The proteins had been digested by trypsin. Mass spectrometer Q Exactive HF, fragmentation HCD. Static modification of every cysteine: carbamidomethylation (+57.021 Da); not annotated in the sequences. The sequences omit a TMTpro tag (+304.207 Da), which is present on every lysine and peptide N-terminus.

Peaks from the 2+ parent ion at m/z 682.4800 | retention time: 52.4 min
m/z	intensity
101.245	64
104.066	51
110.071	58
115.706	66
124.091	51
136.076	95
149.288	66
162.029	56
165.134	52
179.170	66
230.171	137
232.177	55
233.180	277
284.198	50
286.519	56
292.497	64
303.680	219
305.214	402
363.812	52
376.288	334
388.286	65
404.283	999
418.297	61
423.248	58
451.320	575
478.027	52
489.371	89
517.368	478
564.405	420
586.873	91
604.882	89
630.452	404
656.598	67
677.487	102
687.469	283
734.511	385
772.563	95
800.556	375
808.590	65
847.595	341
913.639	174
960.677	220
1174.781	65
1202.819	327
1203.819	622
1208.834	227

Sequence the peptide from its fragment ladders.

Charge 2+ and m/z 682.4800 put the neutral mass of the precursor at 1362.945 Da.

y ions, from the C-terminus, starting at water plus a proton (19.018):
y1 451.320: +432.302 = K(+304.21)
y2 564.405: +113.085 = L/I
y3 677.487: +113.082 = L/I
y4 734.511: +57.024 = G
y5 847.595: +113.084 = L/I
y6 960.677: +113.082 = L/I
MH+ exceeds the last y ion by 403.28, corresponding to V with the terminal +304.21

b-ion series, N-terminus onward, starting at 1.007 (a proton):
b1 404.283: +403.276 = V with the terminal +304.21
b2 517.368: +113.085 = L/I
b3 630.452: +113.084 = L/I
b4 687.469: +57.017 = G
b5 800.556: +113.087 = L/I
b6 913.639: +113.083 = L/I
Gap between the last b ion and the whole peptide (MH+, less water): 432.30 = K(+304.21)

The peptide in the match is VILGLLK, at 1362.946 Da by calculation. These steps cannot tell L from I.

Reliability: very likely, 95%
Peak assignments:
y1	451.32
y2	564.41
y3	677.49
y4	734.51
y5	847.60
y6	960.68
b1	404.28
b2	517.37
b3	630.45
b4	687.47
b5	800.56
b6	913.64
a1	376.29
a2	489.37
a5	772.56
ILG internal	284.20
intact tag	305.21